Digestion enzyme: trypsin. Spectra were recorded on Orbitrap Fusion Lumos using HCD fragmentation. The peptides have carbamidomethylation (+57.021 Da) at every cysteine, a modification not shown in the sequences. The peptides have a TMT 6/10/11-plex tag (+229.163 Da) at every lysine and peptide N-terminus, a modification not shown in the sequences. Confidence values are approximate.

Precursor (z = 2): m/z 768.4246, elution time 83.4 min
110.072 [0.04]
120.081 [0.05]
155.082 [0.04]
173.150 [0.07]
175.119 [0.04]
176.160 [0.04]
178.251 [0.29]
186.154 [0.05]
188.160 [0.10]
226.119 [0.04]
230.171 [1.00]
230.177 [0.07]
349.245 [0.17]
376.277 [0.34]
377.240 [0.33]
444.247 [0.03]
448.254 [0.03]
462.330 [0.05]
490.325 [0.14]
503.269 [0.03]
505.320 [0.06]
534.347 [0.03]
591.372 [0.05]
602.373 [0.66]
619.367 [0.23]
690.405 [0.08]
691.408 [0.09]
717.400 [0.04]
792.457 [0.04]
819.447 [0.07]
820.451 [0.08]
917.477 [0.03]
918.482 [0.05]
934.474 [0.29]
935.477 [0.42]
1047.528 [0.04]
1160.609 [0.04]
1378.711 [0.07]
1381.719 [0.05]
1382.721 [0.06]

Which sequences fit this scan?
FLEAEDPEK (confidence 99%)

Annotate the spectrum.
120.081 (imm. F) | 230.171 (tag ion) | 349.245 (a1) | 376.277 (y1) | 377.240 (b1) | 462.330 (a2) | 490.325 (b2) | 505.320 (y2) | 591.372 (a3) | 602.373 (y3) | 619.367 (b3) | 690.405 (b4) | 717.400 (y4) | 819.447 (b5) | 820.451 (b5 M+1) | 917.477 (y6) | 934.474 (b6)

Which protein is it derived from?
ATP-dependent Clp protease proteolytic subunit 2 (clpP2, Q24S49), residues 51 to 59.

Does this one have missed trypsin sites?
It has none.

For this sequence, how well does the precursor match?
Calc. m/z 768.4215, error +4.0 ppm.